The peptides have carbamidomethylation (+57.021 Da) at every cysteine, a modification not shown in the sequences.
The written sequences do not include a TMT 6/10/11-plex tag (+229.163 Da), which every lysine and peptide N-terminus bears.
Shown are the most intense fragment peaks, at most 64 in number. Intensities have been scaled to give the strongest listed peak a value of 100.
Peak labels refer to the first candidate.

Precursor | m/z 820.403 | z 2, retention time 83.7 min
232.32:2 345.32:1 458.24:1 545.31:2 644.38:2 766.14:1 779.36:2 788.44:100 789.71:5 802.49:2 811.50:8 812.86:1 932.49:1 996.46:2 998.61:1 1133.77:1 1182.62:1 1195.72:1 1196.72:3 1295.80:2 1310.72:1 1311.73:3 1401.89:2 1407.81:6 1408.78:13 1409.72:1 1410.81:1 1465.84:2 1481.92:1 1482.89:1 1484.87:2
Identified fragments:
* 802.49 = b6
* 1465.84 = b12
* 811.50 = prec-18(2+)
Shortlist: {"DLSVGTM[Oxidation]IAGCDR": "90%"}
PTMs: oxidation on M7
Elemental formula: C63[13C]4H115N18[15N]O24S2
Calculated monoisotopic mass: 1638.7908 Da
Matched intensity: 7%
Protein: Proteasome subunit beta (PAPYR_3641, A0ABQ8URA7)
Taxon: Paratrimastix pyriformis
Stretches of unproven order: D1-T6, M7-D12

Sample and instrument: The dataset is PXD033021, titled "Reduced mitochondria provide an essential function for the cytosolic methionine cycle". Sample origin: Paratrimastix pyriformis. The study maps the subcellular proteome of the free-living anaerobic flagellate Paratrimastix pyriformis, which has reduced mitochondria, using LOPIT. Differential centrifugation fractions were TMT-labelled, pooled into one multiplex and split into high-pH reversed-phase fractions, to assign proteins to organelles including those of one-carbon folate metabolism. Sample conditions: material: cells; tmt channels: differential centrifugation subcellular fractions (LOPIT). The digest was prepared with trypsin. Data were collected with CID fragmentation on Orbitrap Fusion. MS2 resolution: low (0.5 m/z tolerance).